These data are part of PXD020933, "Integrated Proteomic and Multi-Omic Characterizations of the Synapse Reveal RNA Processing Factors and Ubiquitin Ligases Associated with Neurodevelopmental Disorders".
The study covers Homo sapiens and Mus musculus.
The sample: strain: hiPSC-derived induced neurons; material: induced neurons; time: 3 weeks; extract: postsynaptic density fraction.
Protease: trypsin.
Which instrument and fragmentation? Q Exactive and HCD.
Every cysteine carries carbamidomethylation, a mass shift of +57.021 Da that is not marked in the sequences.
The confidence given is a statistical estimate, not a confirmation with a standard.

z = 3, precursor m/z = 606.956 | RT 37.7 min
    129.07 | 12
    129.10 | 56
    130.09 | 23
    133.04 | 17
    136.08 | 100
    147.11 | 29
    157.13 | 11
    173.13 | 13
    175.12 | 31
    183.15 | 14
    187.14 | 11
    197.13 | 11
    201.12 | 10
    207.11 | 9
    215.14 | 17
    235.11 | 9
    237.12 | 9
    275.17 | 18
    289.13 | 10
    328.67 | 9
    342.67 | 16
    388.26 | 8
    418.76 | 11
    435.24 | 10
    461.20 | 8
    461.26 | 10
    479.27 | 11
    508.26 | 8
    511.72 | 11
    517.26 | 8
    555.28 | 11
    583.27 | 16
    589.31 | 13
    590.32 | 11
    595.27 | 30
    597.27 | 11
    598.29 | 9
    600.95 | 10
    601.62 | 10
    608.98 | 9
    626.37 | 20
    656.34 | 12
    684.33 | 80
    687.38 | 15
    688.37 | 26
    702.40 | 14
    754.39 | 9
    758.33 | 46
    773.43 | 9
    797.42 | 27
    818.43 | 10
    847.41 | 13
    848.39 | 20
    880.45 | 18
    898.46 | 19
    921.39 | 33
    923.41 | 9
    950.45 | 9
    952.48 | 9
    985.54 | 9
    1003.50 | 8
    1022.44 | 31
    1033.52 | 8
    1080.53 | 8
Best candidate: (ac)-LRENELTYYCCKK, medium
Peaks accounted for: 136.08 -> Imm-Y, 684.33 -> b5, 129.10 -> y1-H2O, 758.33 -> y5, 921.39 -> y6, 1022.44 -> y7, 595.27 -> y4, 147.11 -> y1, 797.42 -> b6, 130.09 -> y1-NH3, 898.46 -> b7, 880.45 -> b7-H2O, 215.14 -> internal LT, 133.04 -> Imm-C(cam), 342.67 -> b5++, 656.34 -> a5, 511.72 -> y7++, 197.13 -> internal LT-H2O, 187.14 -> internal LT-CO, 600.95 -> prec-H2O+++, 435.24 -> y3, 289.13 -> internal CK, 461.20 -> y6++